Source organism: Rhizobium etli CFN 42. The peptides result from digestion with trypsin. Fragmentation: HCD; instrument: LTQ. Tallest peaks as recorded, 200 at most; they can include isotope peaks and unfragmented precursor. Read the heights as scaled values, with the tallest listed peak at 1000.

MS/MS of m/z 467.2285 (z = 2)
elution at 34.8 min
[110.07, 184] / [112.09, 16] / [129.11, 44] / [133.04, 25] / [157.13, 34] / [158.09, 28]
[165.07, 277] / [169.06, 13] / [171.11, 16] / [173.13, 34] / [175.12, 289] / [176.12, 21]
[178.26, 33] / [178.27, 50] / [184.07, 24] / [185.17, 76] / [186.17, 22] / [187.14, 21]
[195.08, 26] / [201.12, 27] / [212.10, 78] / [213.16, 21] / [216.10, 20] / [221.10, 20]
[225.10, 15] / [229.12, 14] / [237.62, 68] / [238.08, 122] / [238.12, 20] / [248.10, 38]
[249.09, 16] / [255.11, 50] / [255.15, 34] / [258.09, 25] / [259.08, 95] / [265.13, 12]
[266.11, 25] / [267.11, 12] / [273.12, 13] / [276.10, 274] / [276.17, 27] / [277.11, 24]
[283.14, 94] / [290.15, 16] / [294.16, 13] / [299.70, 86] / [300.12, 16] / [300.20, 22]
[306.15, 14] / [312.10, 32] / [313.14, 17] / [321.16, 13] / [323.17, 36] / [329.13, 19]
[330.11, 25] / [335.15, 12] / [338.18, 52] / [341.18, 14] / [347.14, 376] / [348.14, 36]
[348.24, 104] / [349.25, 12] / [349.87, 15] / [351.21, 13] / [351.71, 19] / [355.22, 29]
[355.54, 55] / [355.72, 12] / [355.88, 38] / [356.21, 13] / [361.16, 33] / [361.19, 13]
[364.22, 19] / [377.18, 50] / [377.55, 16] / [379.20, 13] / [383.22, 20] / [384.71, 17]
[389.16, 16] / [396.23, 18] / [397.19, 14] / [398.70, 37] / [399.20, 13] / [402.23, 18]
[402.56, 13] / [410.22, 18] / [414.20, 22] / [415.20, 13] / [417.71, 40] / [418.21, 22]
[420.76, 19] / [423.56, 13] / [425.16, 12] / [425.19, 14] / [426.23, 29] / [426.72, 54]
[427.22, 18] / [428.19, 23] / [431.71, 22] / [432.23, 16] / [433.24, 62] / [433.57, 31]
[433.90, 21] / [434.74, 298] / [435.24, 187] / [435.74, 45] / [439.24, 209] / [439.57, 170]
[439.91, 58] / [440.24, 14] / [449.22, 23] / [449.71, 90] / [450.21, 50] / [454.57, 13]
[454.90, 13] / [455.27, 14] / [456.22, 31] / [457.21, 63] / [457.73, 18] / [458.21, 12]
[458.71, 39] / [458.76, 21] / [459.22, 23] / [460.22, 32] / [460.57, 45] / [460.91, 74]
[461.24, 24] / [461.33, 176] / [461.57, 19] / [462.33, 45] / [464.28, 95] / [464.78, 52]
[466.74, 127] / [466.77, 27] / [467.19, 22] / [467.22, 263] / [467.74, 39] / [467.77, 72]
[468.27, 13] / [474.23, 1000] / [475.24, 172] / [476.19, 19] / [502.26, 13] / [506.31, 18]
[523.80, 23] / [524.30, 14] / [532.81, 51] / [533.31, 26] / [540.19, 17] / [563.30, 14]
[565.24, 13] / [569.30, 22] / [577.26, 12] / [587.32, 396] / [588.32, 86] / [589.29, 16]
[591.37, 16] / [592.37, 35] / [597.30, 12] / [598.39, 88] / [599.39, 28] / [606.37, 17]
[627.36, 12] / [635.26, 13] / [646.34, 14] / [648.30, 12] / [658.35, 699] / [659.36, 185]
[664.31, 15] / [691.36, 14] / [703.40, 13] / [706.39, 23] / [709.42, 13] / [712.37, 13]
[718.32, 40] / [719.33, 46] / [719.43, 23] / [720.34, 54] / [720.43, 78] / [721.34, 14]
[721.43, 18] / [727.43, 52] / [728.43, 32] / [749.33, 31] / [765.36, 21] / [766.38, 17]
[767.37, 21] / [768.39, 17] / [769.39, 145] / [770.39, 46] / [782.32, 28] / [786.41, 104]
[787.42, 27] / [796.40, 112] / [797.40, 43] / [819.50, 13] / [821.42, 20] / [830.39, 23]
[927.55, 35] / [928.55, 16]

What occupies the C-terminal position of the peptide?
Arginine (R)

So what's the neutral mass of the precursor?
(m/z − 1.00728) × 2 = 932.442 Da.

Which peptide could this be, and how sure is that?
M[Oxidation]QALPSDR 99%

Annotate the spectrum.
[(474.23, "y4"), (658.35, "y6"), (587.32, "y5"), (347.14, "b3"), (175.12, "y1"), (276.10, "b2"), (659.36, "y6 13C"), (475.24, "y4 13C"), (769.39, "y7-NH3"), (786.41, "y7"), (259.08, "b2-NH3"), (283.14, "b3-CH4SO"), (588.32, "y5 13C"), (212.10, "b2-CH4SO"), (237.62, "y4(2+)"), (457.21, "y4-NH3"), (377.18, "y3"), (770.39, "y7-NH3 13C"), (458.71, "prec-NH3(2+)"), (248.10, "a2"), (348.14, "b3 13C"), (460.22, "b4"), (456.22, "y4-H2O"), (158.09, "y1-NH3"), (787.42, "y7 13C"), (258.09, "b2-H2O"), (330.11, "b3-NH3"), (277.11, "b2 13C"), (459.22, "prec-NH3(2+) 13C"), (569.30, "y5-H2O"), (176.12, "y1 13C"), (238.12, "y4(2+) 13C"), (329.13, "b3-H2O"), (396.23, "b4-CH4SO"), (384.71, "y7-H2O(2+)"), (290.15, "y2"), (300.12, "PSD internal"), (432.23, "a4"), (112.09, "imm(R-NH3)"), (321.16, "y6-NH3(2+)"), (294.16, "y5(2+)"), (273.12, "y2-NH3"), (458.21, "y4-NH3 13C")]

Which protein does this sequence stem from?
Urease accessory protein UreG (ureG, Q2K522), residues 56 to 63.

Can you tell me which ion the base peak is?
What appears at m/z 474.23 is y4, namely the last 4 residues (PSDR), charge 1+.

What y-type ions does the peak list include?
y1, y2, y3, y4, y5, y6 and y7.

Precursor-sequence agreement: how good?
The m/z calculates to 467.2266, so the error is +4.2 ppm.